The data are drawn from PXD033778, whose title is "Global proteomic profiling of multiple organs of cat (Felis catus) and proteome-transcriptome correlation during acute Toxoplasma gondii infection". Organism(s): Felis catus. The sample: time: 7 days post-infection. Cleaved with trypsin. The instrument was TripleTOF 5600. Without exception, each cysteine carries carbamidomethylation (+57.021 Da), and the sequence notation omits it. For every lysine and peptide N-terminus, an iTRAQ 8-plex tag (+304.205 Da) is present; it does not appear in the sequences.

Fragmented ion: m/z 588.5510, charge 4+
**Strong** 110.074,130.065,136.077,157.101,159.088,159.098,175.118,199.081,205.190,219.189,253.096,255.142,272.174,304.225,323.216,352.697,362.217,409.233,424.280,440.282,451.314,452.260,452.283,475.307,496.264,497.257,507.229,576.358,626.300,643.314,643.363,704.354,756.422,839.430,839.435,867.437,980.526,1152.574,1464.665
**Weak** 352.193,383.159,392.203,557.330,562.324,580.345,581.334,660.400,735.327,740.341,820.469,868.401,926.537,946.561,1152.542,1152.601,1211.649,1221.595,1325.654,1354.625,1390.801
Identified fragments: immonium H = 110.074, immonium Y = 136.077, y1 = 175.118, HD internal = 253.096, y2-NH3 = 255.142, y2 = 272.174, y3-NH3 = 392.203, y3 = 409.233, b1 = 452.283, y4 = 496.264, y5-NH3 = 626.300, b9-H2O++ = 704.354, y6 = 756.422, b4 = 867.437, y8 = 926.537, b5 = 980.526, b7 = 1152.574, b8-H2O = 1221.595
Sequences that fit:
1. FHDYLGDSWGILFSHPR: confident
Modified residues: only the fixed ones
Theoretical neutral mass: 2350.1802 Da
Mass error: -2.2 ppm
Cleavages seen: 10 of 16
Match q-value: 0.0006
Source protein: Peroxiredoxin-6 (PRDX6, A0ABI7WDJ7)
Protein positions: 25-41
Precursor neutral mass: 2350.175 Da
Residues the ladder does not order: H2-Y4, G6-D7, S8-W9, G10-I11, L12-F13